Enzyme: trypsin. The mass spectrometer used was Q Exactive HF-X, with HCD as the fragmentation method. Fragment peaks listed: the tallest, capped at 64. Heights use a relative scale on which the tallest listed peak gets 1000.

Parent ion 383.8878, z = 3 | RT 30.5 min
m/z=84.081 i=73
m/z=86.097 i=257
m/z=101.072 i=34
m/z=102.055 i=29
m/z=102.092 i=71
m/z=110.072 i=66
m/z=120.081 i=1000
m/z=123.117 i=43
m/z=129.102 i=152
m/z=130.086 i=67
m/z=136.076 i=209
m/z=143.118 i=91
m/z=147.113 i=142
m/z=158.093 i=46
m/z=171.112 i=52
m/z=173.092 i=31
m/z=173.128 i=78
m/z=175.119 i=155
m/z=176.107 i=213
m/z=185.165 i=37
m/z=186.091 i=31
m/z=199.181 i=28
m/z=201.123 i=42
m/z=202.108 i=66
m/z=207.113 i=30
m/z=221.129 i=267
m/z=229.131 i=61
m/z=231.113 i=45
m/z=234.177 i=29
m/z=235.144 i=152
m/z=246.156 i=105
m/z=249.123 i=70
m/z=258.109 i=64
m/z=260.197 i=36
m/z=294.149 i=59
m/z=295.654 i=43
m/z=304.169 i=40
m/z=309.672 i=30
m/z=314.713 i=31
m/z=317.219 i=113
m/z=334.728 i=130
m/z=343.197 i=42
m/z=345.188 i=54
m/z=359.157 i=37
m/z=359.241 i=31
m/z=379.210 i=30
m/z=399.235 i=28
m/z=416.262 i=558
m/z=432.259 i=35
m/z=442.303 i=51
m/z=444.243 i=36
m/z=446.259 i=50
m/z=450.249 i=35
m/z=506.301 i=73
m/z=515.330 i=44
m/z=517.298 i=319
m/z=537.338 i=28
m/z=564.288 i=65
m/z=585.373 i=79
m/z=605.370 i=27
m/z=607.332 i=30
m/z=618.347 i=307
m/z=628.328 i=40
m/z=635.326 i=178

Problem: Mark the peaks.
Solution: {"imm L/I": 86.097, "a2": 101.072, "imm H": 110.072, "y1-NH3": 158.093, "y1": 175.119, "y2-NH3": 229.131, "y2": 246.156, "y3": 359.241, "b4": 379.210, "y4-NH3": 399.235, "y4": 416.262, "b10-NH3 2+": 444.243, "b5": 450.249, "y5": 515.330, "b6": 564.288, "a7": 607.332, "b7": 635.326}

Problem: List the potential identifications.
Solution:
1) GAIHANAVGLAR | firm, 99%

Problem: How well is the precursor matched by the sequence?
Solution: +0.1 ppm, based on a calculated m/z of 383.8878.

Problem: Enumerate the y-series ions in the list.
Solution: y1, y2, y3, y4 and y5.

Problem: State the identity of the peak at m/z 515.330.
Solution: m/z: 515.330 | Ion: y5 | Description: the last 5 residues (VGLAR), charge 1+

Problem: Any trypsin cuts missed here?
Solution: None.